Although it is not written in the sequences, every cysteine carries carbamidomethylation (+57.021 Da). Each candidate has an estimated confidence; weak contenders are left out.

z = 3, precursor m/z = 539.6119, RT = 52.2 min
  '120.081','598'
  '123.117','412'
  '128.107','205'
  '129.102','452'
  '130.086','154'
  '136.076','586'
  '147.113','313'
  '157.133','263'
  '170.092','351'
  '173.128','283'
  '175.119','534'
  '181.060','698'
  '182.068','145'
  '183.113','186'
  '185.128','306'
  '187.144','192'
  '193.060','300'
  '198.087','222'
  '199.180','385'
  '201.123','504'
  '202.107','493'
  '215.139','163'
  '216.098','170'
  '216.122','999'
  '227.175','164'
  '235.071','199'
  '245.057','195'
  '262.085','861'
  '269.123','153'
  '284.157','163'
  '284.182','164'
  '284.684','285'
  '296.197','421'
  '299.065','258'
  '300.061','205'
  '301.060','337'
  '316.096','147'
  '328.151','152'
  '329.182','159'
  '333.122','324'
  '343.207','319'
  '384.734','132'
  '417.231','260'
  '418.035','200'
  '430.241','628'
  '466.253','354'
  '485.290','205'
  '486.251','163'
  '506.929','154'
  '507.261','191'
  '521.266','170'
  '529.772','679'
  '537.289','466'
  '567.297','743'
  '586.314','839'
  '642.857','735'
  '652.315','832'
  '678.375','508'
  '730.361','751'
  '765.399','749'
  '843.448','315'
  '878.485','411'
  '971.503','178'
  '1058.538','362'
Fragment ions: 175.119 is y1 +R | 343.207 is y3 +PA | 430.241 is y4 +S | 567.297 is y5 +H | 284.157 is y5(2+) | 730.361 is y6 +Y | 843.448 is y7 +L | 971.503 is y8 +Q | 486.251 is y8(2+) | 1058.538 is y9 +S | 529.772 is y9(2+) | 586.314 is y10(2+) +L | 642.857 is y11(2+) +L | 678.375 is y12(2+) +A | 262.085 is b2 +NM[+15.9949] | 333.122 is b3 +A | 198.087 is b2-CH4SO | 245.057 is b2-NH3 | 269.123 is b3-CH4SO | 316.096 is b3-NH3 | 329.182 is internal LSQ | 136.076 is imm. Y
Matches:
1. NM[+15.9949]ALLSQLYHSPAR	99%
Mass error: -0.1 ppm
Share of listed intensity explained: 41%
Cleavages seen: 11 of 13
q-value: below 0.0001
Protein match: ELAV-like protein 1 (Elavl1, P70372)
Residues: 192-205
Protein's organism: Mus musculus
Neutral mass: 1615.814 Da
Residues the ladder does not order: N1-M2, P12-A13

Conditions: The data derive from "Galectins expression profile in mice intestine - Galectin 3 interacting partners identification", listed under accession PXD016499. Source organism: Mus musculus. The sample: strain: C57BL/6; material: jejunum enterocytes. The protein sample was treated with trypsin for digestion. Fragmentation method: HCD.